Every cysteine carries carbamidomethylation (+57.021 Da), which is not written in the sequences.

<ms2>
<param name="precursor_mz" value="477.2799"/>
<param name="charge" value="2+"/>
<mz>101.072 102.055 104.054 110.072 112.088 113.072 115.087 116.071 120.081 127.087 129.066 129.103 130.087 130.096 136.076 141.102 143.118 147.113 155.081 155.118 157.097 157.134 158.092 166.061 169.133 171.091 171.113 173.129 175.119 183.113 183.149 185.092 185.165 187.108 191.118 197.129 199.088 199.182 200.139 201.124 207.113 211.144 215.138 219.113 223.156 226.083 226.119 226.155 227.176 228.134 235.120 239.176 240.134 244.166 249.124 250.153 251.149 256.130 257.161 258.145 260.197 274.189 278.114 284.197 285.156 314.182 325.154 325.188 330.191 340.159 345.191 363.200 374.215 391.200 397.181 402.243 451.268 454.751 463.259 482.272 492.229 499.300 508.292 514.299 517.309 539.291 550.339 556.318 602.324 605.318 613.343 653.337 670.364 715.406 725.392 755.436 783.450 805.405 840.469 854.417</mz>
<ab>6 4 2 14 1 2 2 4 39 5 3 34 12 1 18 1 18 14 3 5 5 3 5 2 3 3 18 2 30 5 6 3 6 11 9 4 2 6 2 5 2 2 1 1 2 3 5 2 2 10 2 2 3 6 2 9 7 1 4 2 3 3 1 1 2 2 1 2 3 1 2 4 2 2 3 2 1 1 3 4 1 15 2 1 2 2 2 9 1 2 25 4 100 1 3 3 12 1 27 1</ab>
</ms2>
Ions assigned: 175.119 y1 +R, 274.189 y2 +V, 402.243 y4 +GA, 499.300 y5 +P, 250.153 y5 2+, 556.318 y6 +G, 613.343 y7 +G, 670.364 y8 +G, 783.450 y9 +L, 840.469 y10 +G, 171.113 b2 +LG, 284.197 b3 +L, 158.092 y1-NH3, 257.161 y2-NH3, 482.272 y5-NH3, 539.291 y6-NH3, 653.337 y8-NH3, 143.118 a2, 101.072 internal GA-CO, 127.087 internal GP-CO, 129.066 internal GA, 155.081 internal GP, 226.119 internal PGA, 228.134 internal GLG, 285.156 internal GLGG, 325.188 internal PGAV, 112.088 immonium R-NH3
Suggested sequence: LGLGGGPGAVR
P(correct): 99%
Molecular formula: C41H72N14O12 | Monoisotopic mass: 952.5454 Da | Intensity explained: 51% | Cleavages seen: 9 of 10 | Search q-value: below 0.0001 | Source protein: Myosin chain-like-1 protein (mcl-1, Q1K6U1) | Protein positions: 720-730 | Observed mass: 952.545 Da

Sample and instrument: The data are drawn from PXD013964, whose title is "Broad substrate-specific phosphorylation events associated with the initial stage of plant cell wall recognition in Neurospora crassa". This one is from Neurospora crassa. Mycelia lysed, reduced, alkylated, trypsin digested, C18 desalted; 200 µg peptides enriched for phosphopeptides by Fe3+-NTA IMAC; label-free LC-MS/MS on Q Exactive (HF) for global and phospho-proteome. Experimental condition: strain: FGSC 2489; genotype: wild type; medium: Vogel's salts, pre-grown on 2% sucrose; treatment: D-galacturonic acid + L-rhamnose; dose: 1 mM each; time: 2 minute. enzyme=trypsin.